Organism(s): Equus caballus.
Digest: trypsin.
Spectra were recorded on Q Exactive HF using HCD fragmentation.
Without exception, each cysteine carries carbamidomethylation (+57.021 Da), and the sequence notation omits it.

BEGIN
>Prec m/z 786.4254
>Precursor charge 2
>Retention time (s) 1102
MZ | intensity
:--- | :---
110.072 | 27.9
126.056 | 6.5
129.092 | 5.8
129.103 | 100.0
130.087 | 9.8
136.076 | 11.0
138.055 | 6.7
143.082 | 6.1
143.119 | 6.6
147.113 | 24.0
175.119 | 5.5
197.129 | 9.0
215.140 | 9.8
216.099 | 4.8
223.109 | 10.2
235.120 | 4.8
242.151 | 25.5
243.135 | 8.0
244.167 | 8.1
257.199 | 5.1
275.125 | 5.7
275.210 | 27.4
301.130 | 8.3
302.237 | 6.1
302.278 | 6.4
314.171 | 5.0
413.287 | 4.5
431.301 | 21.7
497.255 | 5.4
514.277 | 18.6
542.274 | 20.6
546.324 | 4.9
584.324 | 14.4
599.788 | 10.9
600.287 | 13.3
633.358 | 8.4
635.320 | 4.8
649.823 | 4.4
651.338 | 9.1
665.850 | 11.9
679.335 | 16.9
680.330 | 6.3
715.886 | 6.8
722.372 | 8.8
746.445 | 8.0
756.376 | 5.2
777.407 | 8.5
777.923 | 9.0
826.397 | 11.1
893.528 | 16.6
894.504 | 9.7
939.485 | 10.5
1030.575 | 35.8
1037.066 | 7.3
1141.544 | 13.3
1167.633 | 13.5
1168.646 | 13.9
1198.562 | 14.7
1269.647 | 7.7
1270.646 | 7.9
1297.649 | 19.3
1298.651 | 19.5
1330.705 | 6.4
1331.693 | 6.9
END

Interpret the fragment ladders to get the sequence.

Precursor m/z 786.4254 at 2+ works out to 1570.836 Da neutral mass.

y series (read from the C-terminus; start 19.018, water plus a proton):
y1 147.113: +128.095 = K
y2 275.210: +128.097 = K
y? 431.301: +156.091 = a gap (could be R, or G + V, in either order)
y? 546.324: +115.023 = D
y? 633.358: +87.034 = S
y? 746.445: +113.087 = L/I
y? 1030.575: +284.130 = a gap (could be F + H, in either order)
y? 1167.633: +137.058 = H
y? 1330.705: +163.072 = Y
From the end of the y ladder to the whole peptide (MH+): 241.14 = a gap (could be L/I + Q, in either order)

b series, N-terminal residue first, counted from a proton (1.007):
b2 143.082: +142.075 = perhaps A + A
b3 242.151: +99.069 = V
b5 542.274: +300.123 = a gap (could be H + Y, or N + W, in either order)
b6 679.335: +137.061 = H
b7 826.397: +147.062 = F
b8 939.485: +113.088 = L/I
b10 1141.544: +202.059 = a gap (could be A + M, or D + S, in either order)
b11 1198.562: +57.018 = G
b12 1297.649: +99.087 = V
Interval from the last b ion to the full peptide (MH+ less H2O): 256.18 = perhaps K + K

These steps get as far as (142.075 Da)VYHHFLSDGVKK, leaving the gaps open. L is written for L/I.

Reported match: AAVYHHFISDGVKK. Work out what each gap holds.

Gap 142.075 -> AA (142.074)
Whole peptide: calculated 1570.826 Da, measured 1570.836.

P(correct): 0.99
Peaks accounted for: imm H (110.072), y1-H2O+ (129.103), y1-NH3+ (130.087), imm Y (136.076), b2+ (143.082), y1+ (147.113), b3+ (242.151), y2-H2O+ (257.199), int. HH (275.125), y2+ (275.210), int. YH (301.130), y4-H2O+ (413.287), y4+ (431.301), a5+ (514.277), b5+ (542.274), y5+ (546.324), y10++ (584.324), b11++ (599.788), b11++ 13C (600.287), y6+ (633.358), a6+ (651.338), y11++ (665.850), b6+ (679.335), y7+ (746.445), prec-H2O++ (777.407), b7+ (826.397), b8+ (939.485), y9+ (1030.575), b10+ (1141.544), y10+ (1167.633), y10+ 13C (1168.646), b11+ (1198.562), a12+ (1269.647), a12+ 13C (1270.646), b12+ (1297.649), b12+ 13C (1298.651), y11+ (1330.705)